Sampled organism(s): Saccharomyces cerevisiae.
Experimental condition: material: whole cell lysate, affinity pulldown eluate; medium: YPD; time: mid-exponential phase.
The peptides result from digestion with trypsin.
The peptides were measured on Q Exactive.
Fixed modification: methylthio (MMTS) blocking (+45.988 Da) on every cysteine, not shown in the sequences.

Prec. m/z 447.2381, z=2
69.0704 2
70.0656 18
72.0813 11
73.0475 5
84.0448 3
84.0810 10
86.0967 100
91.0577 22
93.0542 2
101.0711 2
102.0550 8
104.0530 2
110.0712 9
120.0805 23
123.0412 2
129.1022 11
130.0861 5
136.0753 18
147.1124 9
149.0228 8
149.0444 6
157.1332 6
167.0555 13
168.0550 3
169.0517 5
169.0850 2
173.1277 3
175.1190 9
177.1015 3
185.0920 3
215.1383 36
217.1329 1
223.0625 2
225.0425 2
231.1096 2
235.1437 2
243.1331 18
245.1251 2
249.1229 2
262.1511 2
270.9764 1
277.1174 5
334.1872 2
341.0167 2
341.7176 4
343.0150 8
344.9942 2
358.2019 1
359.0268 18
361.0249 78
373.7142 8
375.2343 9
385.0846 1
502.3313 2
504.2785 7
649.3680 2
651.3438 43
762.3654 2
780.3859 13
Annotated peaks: immonium E-H2O at 84.04, immonium L/I at 86.10, immonium E at 102.06, immonium F at 120.08, y1 at 175.12, a2 at 215.14, b2 at 243.13, y2-NH3 at 245.13, EF-CO internal at 249.12, y2 at 262.15, EF internal at 277.12, y3 at 375.23, y4 at 504.28, y5 at 651.34, y6 at 780.39
Suggested sequence: IEFEISR (prob. 99%)
Modifications: none
Error: -4.2 ppm
Protein's organism: Saccharomyces cerevisiae
Precursor neutral mass: 892.462 Da